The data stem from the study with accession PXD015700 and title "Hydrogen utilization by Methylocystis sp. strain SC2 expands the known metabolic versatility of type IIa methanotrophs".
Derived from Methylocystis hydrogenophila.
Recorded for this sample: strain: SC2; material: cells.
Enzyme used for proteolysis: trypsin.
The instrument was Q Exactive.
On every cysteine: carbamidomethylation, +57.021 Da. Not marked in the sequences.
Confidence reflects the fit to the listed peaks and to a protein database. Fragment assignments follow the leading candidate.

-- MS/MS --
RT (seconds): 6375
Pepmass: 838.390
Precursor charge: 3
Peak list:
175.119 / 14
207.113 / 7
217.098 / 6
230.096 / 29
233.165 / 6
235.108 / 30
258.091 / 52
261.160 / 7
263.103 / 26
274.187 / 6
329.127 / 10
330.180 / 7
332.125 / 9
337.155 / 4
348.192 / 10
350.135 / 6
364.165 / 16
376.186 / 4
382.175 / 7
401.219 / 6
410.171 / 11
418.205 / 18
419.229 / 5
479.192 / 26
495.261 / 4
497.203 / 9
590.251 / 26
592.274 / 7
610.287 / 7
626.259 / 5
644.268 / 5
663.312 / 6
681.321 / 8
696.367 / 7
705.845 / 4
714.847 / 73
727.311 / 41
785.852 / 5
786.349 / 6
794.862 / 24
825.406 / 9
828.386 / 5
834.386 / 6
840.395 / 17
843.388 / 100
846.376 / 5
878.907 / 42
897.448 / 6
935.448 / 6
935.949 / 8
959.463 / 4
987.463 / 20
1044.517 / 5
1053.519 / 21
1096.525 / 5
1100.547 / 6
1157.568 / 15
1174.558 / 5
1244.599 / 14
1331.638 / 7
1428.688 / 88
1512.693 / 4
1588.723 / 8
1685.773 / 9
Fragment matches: 175.119: y1, 418.205: y3, 590.251: y5, 727.311: y6, 840.395: y7, 987.463: y8, 1100.547: y9, 1157.568: y10, 1244.599: y11, 1331.638: y12, 1428.688: y13, 714.847: y13^2, 1588.723: y14, 794.862: y14^2, 1685.773: y15, 843.388: y15^2, 878.907: y16^2, 935.448: y17^2, 263.103: b2, 410.171: b3, 497.203: b4, 644.268: b5, 828.386: b7, 705.845: y13-H2O^2, 785.852: y14-H2O^2, 786.349: y14-NH3^2, 834.386: y15-H2O^2, 479.192: b4-H2O, 626.259: b5-H2O, 235.108: a2, 382.175: a3, 230.096: PC-CO internal, 233.165: FL-CO internal, 258.091: PC internal, 261.160: FL internal, 329.127: APC internal, 330.180: SFL-H2O internal, 332.125: DFS-H2O internal, 348.192: SFL internal, 350.135: DFS internal, 419.229: SFLA internal, 495.261: FSFL internal, 935.949: y17^2 iso1
ID: FDFSFLAPCPSSGLFIHGDQDR
How sure: confident, 99%
Monoisotopic mass: 2512.1481 Da; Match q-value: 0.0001; Observed mass: 2512.148 Da; Residues the ladder does not order: F1-D2, G18-D19, Q20-D21